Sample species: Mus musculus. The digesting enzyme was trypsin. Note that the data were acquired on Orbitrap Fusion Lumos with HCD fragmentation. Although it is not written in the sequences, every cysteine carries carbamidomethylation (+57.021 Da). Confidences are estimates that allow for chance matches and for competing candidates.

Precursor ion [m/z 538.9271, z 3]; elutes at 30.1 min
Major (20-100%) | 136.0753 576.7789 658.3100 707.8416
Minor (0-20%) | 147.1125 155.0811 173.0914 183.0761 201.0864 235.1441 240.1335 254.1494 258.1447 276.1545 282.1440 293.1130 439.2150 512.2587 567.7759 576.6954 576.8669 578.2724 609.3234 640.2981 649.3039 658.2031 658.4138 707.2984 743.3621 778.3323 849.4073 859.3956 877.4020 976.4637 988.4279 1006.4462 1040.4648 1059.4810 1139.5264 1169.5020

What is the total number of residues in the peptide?
Peptide length = 13 residues.

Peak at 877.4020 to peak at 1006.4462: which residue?
They sit 129.0442 apart, and that matches glutamate (E) (residue mass 129.0426).

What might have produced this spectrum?
EAVYEREEAVYEK
Confidence: confident

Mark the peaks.
658.3100 y(10)^2, 576.7789 y(9)^2, 707.8416 y(11)^2, 136.0753 immonium Y, 439.2150 y(3), 512.2587 y(8)^2, 877.4020 b(7), 147.1125 y(1), 609.3234 y(5), 276.1545 y(2), 173.0914 a(2), 258.1447 y(2)-H2O, 183.0761 b(2)-H2O, 567.7759 y(9)-H2O^2, 201.0864 b(2), 649.3039 y(10)-H2O^2, 743.3621 y(12)^2, 293.1130 int. YE, 988.4279 b(8)-H2O, 859.3956 b(7)-H2O, 282.1440 b(3)-H2O, 1006.4462 b(8), 849.4073 a(7), 1059.4810 b(9)-H2O

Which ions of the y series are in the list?
y1, y2, y3, y5, y8, y9, y10, y11 and y12.

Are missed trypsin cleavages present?
1 missed, following R6.

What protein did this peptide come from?
Titin (Ttn, A2ASS6), residues 9941 to 9953.

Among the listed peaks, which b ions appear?
b2, b7 and b8.